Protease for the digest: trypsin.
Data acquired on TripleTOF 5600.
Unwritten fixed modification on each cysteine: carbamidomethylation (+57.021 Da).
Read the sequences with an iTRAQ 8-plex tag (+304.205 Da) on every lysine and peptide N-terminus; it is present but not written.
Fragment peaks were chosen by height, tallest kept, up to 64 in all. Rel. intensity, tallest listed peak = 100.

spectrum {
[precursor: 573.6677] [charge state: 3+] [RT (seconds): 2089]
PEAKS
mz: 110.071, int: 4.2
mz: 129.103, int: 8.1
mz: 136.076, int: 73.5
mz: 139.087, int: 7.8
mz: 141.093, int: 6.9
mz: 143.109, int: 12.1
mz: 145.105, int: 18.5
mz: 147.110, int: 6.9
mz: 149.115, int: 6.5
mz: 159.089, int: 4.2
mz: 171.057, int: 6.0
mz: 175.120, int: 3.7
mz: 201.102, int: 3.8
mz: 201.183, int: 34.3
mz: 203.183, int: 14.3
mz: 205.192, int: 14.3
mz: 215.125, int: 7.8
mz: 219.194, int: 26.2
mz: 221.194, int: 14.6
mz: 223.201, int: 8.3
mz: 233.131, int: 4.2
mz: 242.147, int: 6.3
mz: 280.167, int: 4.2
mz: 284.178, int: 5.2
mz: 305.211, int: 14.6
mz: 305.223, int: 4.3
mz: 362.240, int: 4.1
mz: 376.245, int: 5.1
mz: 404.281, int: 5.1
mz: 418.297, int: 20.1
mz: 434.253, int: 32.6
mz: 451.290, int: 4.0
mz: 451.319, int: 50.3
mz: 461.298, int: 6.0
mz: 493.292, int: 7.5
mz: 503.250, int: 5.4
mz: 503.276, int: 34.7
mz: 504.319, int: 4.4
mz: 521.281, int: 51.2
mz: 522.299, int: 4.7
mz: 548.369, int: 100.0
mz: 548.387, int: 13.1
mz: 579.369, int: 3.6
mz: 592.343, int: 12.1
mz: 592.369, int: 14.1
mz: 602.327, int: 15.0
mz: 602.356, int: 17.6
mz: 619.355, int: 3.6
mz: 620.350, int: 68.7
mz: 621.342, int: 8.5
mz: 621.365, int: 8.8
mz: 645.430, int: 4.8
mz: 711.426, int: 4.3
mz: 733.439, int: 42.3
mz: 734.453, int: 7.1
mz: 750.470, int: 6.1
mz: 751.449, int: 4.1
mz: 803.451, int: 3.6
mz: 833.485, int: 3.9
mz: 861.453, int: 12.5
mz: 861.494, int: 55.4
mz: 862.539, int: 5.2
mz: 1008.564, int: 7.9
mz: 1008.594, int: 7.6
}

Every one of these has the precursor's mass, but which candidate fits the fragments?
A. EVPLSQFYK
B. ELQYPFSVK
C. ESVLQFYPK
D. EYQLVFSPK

C: ESVLQFYPK.

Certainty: 0.99
Assignments: 136.076 (imm. Y), 242.147 (internal LQ), 305.211 (intact tag), 434.253 (b_1), 451.319 (y_1), 493.292 (a_2), 503.276 (b_2-H2O), 521.281 (b_2), 548.369 (y_2), 592.369 (a_3), 602.356 (b_3-H2O), 620.350 (b_3), 711.426 (y_3), 733.439 (b_4), 861.494 (b_5), 1008.564 (b_6)